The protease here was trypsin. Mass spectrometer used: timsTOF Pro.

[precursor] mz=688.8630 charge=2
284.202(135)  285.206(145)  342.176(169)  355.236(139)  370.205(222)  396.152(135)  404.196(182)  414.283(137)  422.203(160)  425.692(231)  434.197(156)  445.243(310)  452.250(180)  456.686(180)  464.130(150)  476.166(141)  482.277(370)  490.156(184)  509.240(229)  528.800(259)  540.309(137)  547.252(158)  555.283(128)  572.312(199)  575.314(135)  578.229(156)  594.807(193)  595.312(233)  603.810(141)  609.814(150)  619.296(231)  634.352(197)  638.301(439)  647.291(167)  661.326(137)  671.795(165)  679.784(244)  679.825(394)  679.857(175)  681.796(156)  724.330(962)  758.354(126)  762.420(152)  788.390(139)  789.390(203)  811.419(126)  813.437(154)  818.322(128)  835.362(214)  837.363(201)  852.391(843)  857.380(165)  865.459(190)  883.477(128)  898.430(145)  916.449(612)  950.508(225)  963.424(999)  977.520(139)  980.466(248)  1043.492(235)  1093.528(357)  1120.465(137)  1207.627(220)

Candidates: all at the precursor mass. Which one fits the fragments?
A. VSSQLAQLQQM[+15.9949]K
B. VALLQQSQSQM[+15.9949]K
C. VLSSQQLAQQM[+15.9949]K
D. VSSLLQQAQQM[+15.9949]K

B
The b and y ions that match come to 1 for A, 7 for B, 1 for C and 1 for D.

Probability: 0.99
Fragment assignments:
b3	284.202
int. LLQ	355.236
y3-H2O	404.196
y3	422.203
y4-CH4SO	445.243
y4	509.240
y10-H2O²⁺	594.807
y10-H2O²⁺ iso1	595.312
y10²⁺	603.810
y5-H2O	619.296
p-H2O²⁺	679.857
y6	724.330
y7-CH4SO	788.390
y7-NH3	835.362
y7	852.391
y8-CH4SO	916.449
y8-NH3	963.424
y9	1093.528